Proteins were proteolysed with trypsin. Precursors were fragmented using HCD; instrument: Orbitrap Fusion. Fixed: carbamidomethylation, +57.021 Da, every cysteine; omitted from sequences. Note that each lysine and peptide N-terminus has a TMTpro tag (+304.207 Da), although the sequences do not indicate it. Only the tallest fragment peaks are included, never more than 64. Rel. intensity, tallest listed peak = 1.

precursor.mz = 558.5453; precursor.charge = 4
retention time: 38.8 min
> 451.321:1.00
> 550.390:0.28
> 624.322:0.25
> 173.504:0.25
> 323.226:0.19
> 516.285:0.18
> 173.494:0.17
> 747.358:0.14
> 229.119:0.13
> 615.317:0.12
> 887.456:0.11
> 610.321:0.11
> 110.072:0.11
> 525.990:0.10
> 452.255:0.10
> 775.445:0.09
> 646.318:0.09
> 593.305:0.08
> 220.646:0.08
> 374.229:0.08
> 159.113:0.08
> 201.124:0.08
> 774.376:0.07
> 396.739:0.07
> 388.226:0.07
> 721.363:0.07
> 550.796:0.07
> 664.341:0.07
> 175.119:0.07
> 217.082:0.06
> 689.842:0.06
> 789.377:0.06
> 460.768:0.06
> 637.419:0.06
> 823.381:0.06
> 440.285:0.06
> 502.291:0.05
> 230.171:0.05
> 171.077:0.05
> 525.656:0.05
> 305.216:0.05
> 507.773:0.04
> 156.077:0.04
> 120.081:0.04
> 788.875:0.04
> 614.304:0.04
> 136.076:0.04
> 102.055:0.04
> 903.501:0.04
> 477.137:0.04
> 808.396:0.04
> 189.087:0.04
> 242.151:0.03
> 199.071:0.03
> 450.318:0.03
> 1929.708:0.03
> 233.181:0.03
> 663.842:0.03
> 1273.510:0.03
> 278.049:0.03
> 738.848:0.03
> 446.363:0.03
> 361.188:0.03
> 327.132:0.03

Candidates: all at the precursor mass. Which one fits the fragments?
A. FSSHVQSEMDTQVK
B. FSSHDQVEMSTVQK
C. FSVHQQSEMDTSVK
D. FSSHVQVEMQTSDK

The peptide is FSVHQQSEMDTSVK (C).

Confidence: 0.99
What each peak is:
mz,ion
451.321,y1 +K
550.390,y2 +V
637.419,y3 +S
775.445,b4
388.226,b4^2
903.501,b5 +Q
452.255,b5^2
516.285,b6^2 +Q
624.322,b8^2 +SE
689.842,b9^2 +M
747.358,b10^2 +D
507.773,b6-NH3^2
550.796,b7-H2O^2
615.317,b8-H2O^2
738.848,b10-NH3^2
788.875,b11-H2O^2
171.077,int TS-H2O
189.087,int TS
199.071,int SE-H2O
217.082,int SE
102.055,imm(E)
110.072,imm(H)
120.081,imm(F)
305.216,cleaved tag
789.377,b11-H2O^2+i